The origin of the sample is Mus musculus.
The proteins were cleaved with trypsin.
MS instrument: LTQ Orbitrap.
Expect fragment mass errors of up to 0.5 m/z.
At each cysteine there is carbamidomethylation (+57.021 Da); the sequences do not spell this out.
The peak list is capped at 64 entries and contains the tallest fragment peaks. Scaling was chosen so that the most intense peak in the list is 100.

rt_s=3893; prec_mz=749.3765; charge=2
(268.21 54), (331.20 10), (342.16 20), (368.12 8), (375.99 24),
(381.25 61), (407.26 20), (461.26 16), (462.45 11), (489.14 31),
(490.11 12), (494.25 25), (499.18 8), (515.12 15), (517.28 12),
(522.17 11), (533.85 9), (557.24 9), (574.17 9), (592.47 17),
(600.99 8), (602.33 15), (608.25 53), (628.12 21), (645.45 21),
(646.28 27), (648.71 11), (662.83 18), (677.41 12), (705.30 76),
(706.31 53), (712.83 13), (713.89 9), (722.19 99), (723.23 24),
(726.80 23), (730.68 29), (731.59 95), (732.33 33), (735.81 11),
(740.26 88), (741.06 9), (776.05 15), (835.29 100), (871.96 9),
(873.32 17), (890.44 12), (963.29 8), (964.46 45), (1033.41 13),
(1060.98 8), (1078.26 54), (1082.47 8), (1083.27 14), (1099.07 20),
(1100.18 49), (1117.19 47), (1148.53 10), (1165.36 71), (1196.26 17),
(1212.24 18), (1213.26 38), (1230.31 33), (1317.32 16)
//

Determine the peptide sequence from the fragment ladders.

Precursor neutral mass is 1496.738 Da (m/z 749.3765, charge state 2+).

The y ions, taken from the C-terminus, build up from water plus a proton (19.018):
y? 268.21: +249.19 = residues not identified by this step
y? 381.25: +113.04 = L/I
y? 494.25: +113.00 = L/I
y? 608.25: +114.00 = N
y? 722.19: +113.94 = N
y? 835.29: +113.10 = L/I
y? 964.46: +129.17 = E
y? 1078.26: +113.80 = N
y? 1165.36: +87.10 = S
Whole peptide (MH+) minus the last y ion: 332.39 = residues not identified by this step

Here is the b series, read from the N-terminus and starting from a proton (1.007):
b? 533.85: +532.84 = residues not identified by this step
b? 776.05: +242.20 = possibly E + L/I, or K/Q + N (order not shown)
b? 1117.19: +341.14 = residues not identified by this step
b? 1230.31: +113.12 = L/I
b? 1317.32: +87.01 = S
From the last b ion to the whole peptide (MH+, less water): 162.42 = residues not identified by this step

That gives (332.39 Da)SNELNNLLS(162.42 Da); these steps do not settle the rest. Mass does not tell L from I, so L stands for either.

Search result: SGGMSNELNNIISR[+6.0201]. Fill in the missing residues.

The gap of 332.39 is SGGM, calculated 332.115.
The gap of 162.42 is R[+6.0201], calculated 162.121.
Whole peptide: calculated 1496.735 Da, measured 1496.738.

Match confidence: confident, 99%
Annotation:
- y2, 268.21
- y3, 381.25
- y4, 494.25
- y5, 608.25
- y6, 722.19
- y7, 835.29
- y8, 964.46
- y9, 1078.26
- y10, 1165.36
- y11(2+), 648.71
- y12(2+), 677.41
- b6, 533.85
- b8, 776.05
- b11, 1117.19
- b12, 1230.31
- b13, 1317.32
- b12-18, 1212.24
- parent-18(2+), 740.26
- y6 isotope, 723.23